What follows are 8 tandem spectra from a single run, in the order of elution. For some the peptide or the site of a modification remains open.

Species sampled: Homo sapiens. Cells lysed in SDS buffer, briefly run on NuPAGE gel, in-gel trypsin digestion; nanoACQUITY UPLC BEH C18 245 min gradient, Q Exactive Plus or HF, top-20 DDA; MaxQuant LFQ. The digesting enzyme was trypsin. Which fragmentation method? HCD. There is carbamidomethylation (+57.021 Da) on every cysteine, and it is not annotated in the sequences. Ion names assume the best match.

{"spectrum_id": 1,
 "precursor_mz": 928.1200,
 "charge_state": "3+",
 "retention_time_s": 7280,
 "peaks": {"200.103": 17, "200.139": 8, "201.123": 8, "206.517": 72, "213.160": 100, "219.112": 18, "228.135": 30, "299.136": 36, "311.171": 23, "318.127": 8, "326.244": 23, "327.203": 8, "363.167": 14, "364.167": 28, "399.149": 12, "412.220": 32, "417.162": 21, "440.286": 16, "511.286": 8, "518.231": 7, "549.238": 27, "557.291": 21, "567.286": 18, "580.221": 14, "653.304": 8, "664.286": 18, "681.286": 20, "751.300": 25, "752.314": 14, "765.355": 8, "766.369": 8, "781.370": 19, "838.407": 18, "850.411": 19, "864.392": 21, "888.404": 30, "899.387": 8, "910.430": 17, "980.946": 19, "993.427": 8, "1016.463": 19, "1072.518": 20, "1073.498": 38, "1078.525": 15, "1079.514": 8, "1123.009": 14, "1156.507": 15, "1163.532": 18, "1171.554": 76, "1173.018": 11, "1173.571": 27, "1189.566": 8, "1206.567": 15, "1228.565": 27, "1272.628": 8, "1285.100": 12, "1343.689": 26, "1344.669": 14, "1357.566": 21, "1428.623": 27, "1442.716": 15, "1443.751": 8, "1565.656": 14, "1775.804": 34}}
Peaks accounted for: y3+ +GCK at 364.167; y5+ +NA at 549.238; y7+ +SD at 751.300; y8+ +L at 864.392; y9+ +E at 993.427; y10+ +Y at 1156.507; y12+ +SN at 1357.566; y13+ +A at 1428.623; y14+ +H at 1565.656; y16+ +PL at 1775.804; y16++ at 888.404; y18++ +GQ at 980.946; y19++ +A at 1016.463; y20++ +N at 1073.498; y21++ +V at 1123.009; y22++ +P at 1171.554; y23++ +N at 1228.565; y24++ +L at 1285.100; b2+ +VI at 213.160; b3+ +L at 326.244; b4+ +N at 440.286; int LN-CO at 200.139; int LS at 201.123; int LN at 228.135; int NPV at 311.171; int PVNAGQ at 567.286
Top hit: VILNPVNAGQPLHASNYELSDNAGCK isolated at M+1
Estimated confidence: 90%
Modifications: only the fixed ones

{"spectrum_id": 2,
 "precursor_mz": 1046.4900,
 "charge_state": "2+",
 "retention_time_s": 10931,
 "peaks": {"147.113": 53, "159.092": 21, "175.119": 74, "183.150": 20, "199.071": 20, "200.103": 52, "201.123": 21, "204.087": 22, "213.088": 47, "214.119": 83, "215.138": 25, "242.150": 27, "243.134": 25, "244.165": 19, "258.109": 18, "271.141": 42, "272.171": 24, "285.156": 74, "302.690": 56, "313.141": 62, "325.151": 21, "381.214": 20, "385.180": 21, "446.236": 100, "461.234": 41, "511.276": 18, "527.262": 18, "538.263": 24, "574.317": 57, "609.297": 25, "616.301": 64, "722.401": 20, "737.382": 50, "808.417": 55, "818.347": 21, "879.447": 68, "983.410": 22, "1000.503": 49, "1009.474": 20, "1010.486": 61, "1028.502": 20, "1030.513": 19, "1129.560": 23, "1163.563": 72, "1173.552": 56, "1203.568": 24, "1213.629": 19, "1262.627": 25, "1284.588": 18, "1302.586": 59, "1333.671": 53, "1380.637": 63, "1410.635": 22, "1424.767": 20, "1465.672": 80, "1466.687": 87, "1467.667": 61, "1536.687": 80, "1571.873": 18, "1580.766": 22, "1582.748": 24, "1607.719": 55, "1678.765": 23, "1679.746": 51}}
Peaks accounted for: y1+ +K at 147.113; y4+ +ENA at 461.234; y5+ +I at 574.317; y6+ +Y at 737.382; y7+ +A at 808.417; y8+ +A at 879.447; y9+ +M at 1010.486; y10+ +Y at 1173.552; y11+ +E at 1302.586; y12+ +Y at 1465.672; y13+ +A at 1536.687; y14+ +A at 1607.719; y15+ +A at 1678.765; b2+ +VN at 214.119; b3+ +A at 285.156; y2-NH3+ at 201.123; y11-H2O+ at 1284.588; b6-H2O+ at 538.263; b7-H2O+ at 609.297; y12+ 13C at 1466.687
Top hit: VNAQ[+0.9840]AAAYEYMAAYIENAK
Estimated confidence: 80%
Runners-up: VNAQAAAYEYMAAYIENAK isolated at M+1 20%
A deamidated peptide is hard to tell from a heavier isotope of the unmodified one.

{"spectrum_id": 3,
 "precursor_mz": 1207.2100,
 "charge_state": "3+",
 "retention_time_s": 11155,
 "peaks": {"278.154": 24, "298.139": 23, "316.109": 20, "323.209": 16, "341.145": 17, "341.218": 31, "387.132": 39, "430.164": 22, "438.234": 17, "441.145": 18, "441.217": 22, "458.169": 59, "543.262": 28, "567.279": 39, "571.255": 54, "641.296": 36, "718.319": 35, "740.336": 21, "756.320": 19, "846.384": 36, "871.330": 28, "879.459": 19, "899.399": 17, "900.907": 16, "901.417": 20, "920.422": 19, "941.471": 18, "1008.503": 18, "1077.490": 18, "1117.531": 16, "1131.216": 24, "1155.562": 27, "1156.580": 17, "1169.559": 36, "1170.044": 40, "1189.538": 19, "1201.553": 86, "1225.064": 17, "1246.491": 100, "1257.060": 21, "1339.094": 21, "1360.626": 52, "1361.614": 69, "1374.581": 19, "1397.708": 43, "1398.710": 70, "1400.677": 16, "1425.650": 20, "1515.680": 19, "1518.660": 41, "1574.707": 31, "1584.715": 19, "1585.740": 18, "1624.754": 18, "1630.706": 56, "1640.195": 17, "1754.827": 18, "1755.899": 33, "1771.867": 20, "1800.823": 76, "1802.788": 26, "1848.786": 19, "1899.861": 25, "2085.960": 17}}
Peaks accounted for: y2+ +MK at 278.154; y3+ +Y at 441.217; y5+ +AE at 641.296; y6+ +D at 756.320; y10+ at 1246.491; y11+ +K at 1374.581; y14+ +GAQ at 1630.706; y16+ +GI at 1800.823; y16++ at 900.907; y17+ +V at 1899.861; y18+ +W at 2085.960; y24++ at 1425.650; y26++ +GE at 1518.660; y28++ +NE at 1640.195; b3+ +QVI at 341.218; b8+ at 899.399; b3-H2O+ at 323.209; b4-NH3+ at 438.234; b5-NH3+ at 567.279; b15-NH3+ at 1802.788; prec-NH3+++ at 1201.553
Top hit: QVINEGEEPEN[+0.9840]FFWVGIGAQKPYDDDAEYMK
Estimated confidence: 70%
Runners-up: QVINEGEEPENFFWVGIGAQKPYDDDAEYMK isolated at M+1 10%; QVIN[+0.9840]EGEEPENFFWVGIGAQKPYDDDAEYMK 5%

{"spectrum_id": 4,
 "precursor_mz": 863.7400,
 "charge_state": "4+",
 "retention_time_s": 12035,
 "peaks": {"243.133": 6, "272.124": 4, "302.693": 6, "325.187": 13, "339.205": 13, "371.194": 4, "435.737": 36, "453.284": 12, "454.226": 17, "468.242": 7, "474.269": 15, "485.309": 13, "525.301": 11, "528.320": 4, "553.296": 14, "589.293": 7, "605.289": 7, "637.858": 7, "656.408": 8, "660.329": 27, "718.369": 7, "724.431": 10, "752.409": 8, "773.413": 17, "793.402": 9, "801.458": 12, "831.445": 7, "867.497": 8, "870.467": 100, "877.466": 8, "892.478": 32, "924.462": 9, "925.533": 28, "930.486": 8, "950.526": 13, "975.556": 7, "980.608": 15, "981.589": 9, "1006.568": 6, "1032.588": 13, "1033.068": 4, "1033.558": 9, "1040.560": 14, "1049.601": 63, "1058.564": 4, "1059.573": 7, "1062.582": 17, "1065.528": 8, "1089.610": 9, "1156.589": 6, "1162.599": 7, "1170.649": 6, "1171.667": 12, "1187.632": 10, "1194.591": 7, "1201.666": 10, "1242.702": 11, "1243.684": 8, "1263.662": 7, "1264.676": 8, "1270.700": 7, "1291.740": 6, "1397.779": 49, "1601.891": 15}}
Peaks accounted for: y4+ at 474.269; y5+ +D at 589.293; y6+ +A at 660.329; y7+ +L at 773.413; y8+ +P at 870.467; y8++ at 435.737; y10+ +GI at 1040.560; y11+ +F at 1187.632; y13+ +PI at 1397.779; y17++ at 925.533; y19++ +DV at 1032.588; y22++ +PQI at 1201.666; b6+ at 724.431; b8+ +PE at 950.526; b9+ +V at 1049.601; b9++ at 525.301; b11++ +PQ at 637.858; b14+ +IDV at 1601.891; b14++ at 801.458; y23-NH3++ at 1242.702; int VPQ at 325.187; int PIQ at 339.205; int IQE at 371.194; int PNLK at 453.284; int EVPQ at 454.226; int PIQE at 468.242; int PIFGI at 528.320; int PQIDV at 553.296
Top hit: KKPIQEPEVPQIDVPNLKPIFGIPLADAVER isolated at M+1
Estimated confidence: 70%
Runners-up: KKPIQEPEVPQIDVPN[+0.9840]LKPIFGIPLADAVER 20%
A deamidated peptide is hard to tell from a heavier isotope of the unmodified one.

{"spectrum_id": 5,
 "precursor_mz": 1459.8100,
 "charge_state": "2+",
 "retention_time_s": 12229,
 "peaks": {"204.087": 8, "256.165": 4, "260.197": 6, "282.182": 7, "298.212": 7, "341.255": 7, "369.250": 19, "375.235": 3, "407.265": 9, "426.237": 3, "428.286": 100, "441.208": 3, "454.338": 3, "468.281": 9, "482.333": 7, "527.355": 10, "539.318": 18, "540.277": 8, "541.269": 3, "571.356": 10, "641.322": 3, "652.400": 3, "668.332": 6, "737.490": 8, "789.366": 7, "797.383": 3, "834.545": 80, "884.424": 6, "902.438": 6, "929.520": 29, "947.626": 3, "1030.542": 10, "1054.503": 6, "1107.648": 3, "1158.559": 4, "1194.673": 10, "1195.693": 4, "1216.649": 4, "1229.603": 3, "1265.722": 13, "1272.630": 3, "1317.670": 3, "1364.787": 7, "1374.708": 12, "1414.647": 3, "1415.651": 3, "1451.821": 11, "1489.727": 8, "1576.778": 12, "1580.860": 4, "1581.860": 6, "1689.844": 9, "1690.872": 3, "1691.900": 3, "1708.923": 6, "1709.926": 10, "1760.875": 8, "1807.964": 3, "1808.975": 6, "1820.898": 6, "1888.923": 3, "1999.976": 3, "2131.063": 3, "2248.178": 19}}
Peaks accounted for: y2+ +IK at 260.197; y4+ +PA at 428.286; y5+ +V at 527.355; y7+ +PL at 737.490; y8+ +P at 834.545; y9+ +L at 947.626; y10+ +C at 1107.648; y11+ +S at 1194.673; y12+ +A at 1265.722; y13+ +V at 1364.787; y14+ +S at 1451.821; y15+ +E at 1580.860; y16+ +Q at 1708.923; y17+ +V at 1807.964; y21+ at 2248.178; b3+ +LIA at 298.212; b4+ +A at 369.250; b5+ +L at 482.333; y16-NH3+ at 1691.900; b7-H2O+ at 652.400; a4+ at 341.255; a5+ at 454.338; int IAA at 256.165; int PAI at 282.182; int PPLV at 407.265; int PSQQ at 441.208; int PSQQV at 540.277; int PSQQVQ at 668.332; y15+ 13C at 1581.860; y16+ 13C at 1709.926; y17+ 13C at 1808.975
Top hit: LIAALSTPSQQVQESVASCLPPLVPAIK isolated at M+1
Estimated confidence: 90%
Modifications: only the fixed ones

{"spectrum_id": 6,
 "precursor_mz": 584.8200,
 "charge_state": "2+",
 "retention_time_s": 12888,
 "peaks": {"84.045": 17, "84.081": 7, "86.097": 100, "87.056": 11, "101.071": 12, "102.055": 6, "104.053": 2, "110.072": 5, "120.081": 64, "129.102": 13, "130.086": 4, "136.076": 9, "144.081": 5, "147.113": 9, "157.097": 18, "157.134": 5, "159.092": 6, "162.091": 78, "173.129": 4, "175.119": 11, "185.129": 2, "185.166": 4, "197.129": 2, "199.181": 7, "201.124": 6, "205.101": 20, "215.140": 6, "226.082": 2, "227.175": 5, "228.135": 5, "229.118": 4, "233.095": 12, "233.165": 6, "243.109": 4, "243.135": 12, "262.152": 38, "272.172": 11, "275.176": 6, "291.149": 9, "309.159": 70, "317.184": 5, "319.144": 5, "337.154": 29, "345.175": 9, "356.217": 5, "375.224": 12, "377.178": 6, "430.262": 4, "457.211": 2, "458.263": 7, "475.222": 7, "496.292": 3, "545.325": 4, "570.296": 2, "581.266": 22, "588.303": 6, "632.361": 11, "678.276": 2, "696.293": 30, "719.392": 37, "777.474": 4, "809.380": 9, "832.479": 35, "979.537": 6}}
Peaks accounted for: y1+ +K at 147.113; y3+ +ID at 375.224; y5+ +GL at 545.325; y6+ +S at 632.361; y7+ +S at 719.392; y8+ +L at 832.479; y9+ +F at 979.537; b2+ +[+42.0106]-FF at 337.154; y1-H2O+ at 129.102; y1-NH3+ at 130.086; b2-H2O+ at 319.144; a1+ at 162.091; a2+ at 309.159; int LS-CO at 173.129; int LI-CO at 199.181; int LS at 201.124; int LI at 227.175; int ID at 229.118; int LSSG at 345.175; imm K-NH3 at 84.081; imm L/I at 86.097; imm F at 120.081
Top hit: [+42.0106]-FFLSSGLIDK
Estimated confidence: 99%
Modifications: acetylation on the N-terminus

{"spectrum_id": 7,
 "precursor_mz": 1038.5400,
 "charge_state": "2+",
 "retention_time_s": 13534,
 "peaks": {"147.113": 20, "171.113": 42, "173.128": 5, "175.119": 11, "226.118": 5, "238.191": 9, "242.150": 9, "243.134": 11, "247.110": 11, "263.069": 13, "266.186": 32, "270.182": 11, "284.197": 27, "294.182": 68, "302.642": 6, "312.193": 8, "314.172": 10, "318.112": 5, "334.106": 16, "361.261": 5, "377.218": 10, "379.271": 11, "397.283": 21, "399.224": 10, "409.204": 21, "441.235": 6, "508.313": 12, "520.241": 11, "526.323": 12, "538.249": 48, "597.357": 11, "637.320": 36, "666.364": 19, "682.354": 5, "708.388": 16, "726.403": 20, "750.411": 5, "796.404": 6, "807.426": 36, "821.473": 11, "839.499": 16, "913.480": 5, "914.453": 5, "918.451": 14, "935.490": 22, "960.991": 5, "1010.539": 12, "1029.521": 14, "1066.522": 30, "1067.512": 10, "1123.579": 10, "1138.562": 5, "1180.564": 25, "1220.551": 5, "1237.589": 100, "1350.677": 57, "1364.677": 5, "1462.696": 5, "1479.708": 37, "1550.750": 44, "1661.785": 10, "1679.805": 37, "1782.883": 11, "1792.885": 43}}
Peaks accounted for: y1+ +K at 147.113; y2+ +F at 294.182; y3+ +D at 409.204; y4+ +E at 538.249; y5+ +V at 637.320; y6+ +L at 750.411; y7+ +G at 807.426; y8+ +Q at 935.490; y9+ +M at 1066.522; y10+ +N at 1180.564; y11+ +G at 1237.589; y12+ +L at 1350.677; y13+ +E at 1479.708; y14+ +A at 1550.750; y15+ +E at 1679.805; y16+ +L at 1792.885; y17++ +K at 960.991; b2+ +[+42.0106]-LK at 284.197; b3+ +L at 397.283; b4+ +E at 526.323; b5+ +A at 597.357; b6+ +E at 726.403; b7+ +L at 839.499; b9+ +GN at 1010.539; b16+ at 1782.883; y4-H2O+ at 520.241; y8-NH3+ at 918.451; y11-NH3+ at 1220.551; y13-NH3+ at 1462.696; y15-H2O+ at 1661.785; b2-H2O+ at 266.186; b3-H2O+ at 379.271; b4-H2O+ at 508.313; b6-H2O+ at 708.388; b7-H2O+ at 821.473; b10-H2O+ at 1123.579; prec-H2O++ at 1029.521; int LG at 171.113; int LE at 243.134; int GLV at 270.182; int LEA at 314.172; int GLVE at 399.224
Top hit: [+42.0106]-LKLEAELGNMQGLVEDFK
Estimated confidence: 99%
Modifications: acetylation on the N-terminus

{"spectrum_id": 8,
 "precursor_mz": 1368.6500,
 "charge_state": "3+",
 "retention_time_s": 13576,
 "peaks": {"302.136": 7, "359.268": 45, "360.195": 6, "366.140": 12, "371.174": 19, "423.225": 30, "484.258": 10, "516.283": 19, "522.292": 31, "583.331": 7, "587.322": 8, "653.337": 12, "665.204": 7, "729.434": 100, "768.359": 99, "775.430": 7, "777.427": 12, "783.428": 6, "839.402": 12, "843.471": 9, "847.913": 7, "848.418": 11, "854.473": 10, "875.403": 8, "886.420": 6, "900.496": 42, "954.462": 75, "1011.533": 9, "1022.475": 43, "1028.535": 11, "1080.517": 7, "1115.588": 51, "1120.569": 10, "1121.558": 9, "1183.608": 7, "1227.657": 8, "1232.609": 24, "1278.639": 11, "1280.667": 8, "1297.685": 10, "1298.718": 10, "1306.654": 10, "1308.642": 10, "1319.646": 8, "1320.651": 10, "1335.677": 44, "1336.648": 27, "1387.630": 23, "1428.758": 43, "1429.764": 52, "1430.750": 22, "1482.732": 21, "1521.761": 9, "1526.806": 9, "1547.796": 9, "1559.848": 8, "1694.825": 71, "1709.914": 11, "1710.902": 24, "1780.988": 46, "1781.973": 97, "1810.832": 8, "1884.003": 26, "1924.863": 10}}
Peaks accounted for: y3+ +LVK at 359.268; y6+ +PCI at 729.434; y7+ +N at 843.471; y8+ +G at 900.496; y9+ +Q at 1028.535; y10+ +S at 1115.588; y11+ +Y at 1278.639; y12+ +G at 1335.677; y13+ +F at 1482.732; y15+ +PD at 1694.825; y15++ at 847.913; b5+ at 516.283; b6+ +A at 587.322; b8+ +CQ at 875.403; b9+ +F at 1022.475; b11+ +PI at 1232.609; b12+ +S at 1319.646; y9-NH3+ at 1011.533; y15-NH3++ at 839.402; int PCI at 371.174; int PCIL at 484.258; y15++ 13C at 848.418; b12+ 13C at 1320.651
Top hit: GPVYVACQFPISLLQACSGMNDPDFGYSQGNPCILVK isolated at M+1
Estimated confidence: 80%
Runners-up: GPVYVACQFPISLLQACSGMN[+0.9840]DPDFGYSQGNPCILVK 5%